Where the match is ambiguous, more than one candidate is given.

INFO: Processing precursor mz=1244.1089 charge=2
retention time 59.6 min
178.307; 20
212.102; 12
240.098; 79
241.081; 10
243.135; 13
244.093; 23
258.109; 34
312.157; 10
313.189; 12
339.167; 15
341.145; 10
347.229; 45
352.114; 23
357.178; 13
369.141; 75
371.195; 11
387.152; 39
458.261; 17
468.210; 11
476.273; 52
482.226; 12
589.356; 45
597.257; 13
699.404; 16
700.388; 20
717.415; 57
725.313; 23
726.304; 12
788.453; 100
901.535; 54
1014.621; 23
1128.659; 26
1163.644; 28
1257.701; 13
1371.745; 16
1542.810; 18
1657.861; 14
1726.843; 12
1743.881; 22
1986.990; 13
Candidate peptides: unknown
Precursor neutral mass: 2486.203 Da

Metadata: Sample conditions: organism: Pseudodiploria clivosa; material: coral nubbin (tissue with skeleton). Proteins were subjected to digestion with trypsin. Data were collected on Orbitrap Fusion Lumos.